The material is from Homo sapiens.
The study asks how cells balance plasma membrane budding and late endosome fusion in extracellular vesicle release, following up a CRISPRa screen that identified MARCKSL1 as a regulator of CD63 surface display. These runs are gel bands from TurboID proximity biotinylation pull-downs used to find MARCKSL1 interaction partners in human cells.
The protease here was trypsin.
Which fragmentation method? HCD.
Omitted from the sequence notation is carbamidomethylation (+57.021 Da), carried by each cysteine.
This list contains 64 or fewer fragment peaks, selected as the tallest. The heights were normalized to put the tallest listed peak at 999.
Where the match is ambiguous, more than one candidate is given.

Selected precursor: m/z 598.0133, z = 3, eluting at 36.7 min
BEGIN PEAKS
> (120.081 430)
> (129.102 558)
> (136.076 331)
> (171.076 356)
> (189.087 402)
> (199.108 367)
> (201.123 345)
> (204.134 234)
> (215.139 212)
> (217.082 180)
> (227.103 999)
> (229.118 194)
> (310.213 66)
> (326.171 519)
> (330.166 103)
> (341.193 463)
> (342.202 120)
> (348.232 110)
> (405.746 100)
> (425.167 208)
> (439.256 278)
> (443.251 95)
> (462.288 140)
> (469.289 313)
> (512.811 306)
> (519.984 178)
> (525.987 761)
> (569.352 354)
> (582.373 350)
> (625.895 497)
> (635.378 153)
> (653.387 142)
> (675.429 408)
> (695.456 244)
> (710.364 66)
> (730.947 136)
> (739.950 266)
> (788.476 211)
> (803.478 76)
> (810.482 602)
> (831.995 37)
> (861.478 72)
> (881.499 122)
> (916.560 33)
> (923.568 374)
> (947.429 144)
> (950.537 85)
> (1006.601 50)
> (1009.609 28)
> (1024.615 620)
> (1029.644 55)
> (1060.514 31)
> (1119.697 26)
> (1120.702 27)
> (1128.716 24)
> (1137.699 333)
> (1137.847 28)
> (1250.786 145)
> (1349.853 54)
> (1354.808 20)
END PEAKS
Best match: ESPEVLLTLDILKHGK
Posterior probability: 99%
Modifications: none
Chemical formula: C81H138N20O25
Monoisotopic mass: 1791.0142 Da
Error: +2.2 ppm
Bond coverage: 14 of 15
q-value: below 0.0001
Protein: Cytoplasmic dynein 1 heavy chain 1 (DYNC1H1, Q14204)
Protein positions: 293-308
Species: Homo sapiens
Observed mass: 1791.018 Da
Order not shown by the fragments: G15-K16
Matched peaks: int PE 227.103; y14+++ 525.987; y9 1024.615; y7 810.482; y1-H2O 129.102; int PEV 326.171; y11++ 625.895; y3 341.193; y12++ 675.429; a2 189.087; y8 923.568; int PE-CO 199.108; y10++ 569.352; y5 582.373; int EV-CO 201.123; y10 1137.699; y4 469.289; y9++ 512.811; int PEVL 439.256; y13++ 739.950; y6 695.456; y2 204.134; int LT 215.139; y14++ 788.476; b4-H2O 425.167; int EV 229.118; b2 217.082; y11 1250.786; int PEVLLT 653.387; y8++ 462.288; y13-H2O++ 730.947; int EVL 342.202; y6++ 348.232; int TLD 330.166; y7++ 405.746; int LTLD 443.251; y12 1349.853; y9-H2O 1006.601; y15++ 831.995; y10-H2O iso1 1120.702; y10-H2O 1119.697